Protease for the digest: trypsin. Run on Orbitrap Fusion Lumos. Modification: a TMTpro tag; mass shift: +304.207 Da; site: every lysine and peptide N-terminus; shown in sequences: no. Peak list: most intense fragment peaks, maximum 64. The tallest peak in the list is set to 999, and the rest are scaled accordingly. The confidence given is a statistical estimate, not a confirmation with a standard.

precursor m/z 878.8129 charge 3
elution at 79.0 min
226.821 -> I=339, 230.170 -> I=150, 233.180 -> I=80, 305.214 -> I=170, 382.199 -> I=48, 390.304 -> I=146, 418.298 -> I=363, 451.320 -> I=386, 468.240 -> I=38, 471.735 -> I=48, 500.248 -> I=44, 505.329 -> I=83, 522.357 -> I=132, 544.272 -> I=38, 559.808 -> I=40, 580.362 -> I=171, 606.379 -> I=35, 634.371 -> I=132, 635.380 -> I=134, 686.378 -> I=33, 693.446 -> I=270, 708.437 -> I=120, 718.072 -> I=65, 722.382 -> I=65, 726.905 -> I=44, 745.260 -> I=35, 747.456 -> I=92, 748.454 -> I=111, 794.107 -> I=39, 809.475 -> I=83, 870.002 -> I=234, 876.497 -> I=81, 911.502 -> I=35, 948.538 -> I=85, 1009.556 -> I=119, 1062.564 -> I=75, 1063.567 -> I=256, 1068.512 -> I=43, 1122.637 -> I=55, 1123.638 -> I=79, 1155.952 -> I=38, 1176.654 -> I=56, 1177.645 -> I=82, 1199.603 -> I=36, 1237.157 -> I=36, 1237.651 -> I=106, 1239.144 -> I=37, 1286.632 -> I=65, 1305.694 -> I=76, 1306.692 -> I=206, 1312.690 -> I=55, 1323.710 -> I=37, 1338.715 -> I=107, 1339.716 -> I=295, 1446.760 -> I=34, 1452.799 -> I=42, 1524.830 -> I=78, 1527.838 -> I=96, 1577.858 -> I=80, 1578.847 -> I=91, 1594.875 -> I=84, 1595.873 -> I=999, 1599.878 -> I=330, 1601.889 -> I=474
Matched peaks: 305.214 = whole tag, 451.320 = y1, 505.329 = y2-NH3, 522.357 = y2, 708.437 = y3, 722.382 = b4, 809.475 = y12-H2O++, 1068.512 = b8-H2O, 1199.603 = b9, 1312.690 = b10
Best hit: AQAM(ox)YGGSLLSTQQGLWAK (highly likely)
Modified residues: oxidation on M4
Formula: C105[13C]14H190N26[15N]4O34S
Calculated monoisotopic mass: 2633.4133 Da
Matched intensity: 14%
Backbone bonds with an ion: 6 of 18
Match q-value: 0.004
Measured neutral mass: 2633.417 Da
Probably co-isolated: ISEIEADLEK/2 at m/z 878.00, with 580.362 = y2, 634.371 = b3, 693.446 = y3, 747.456 = b4, 876.497 = b5, 1062.564 = b7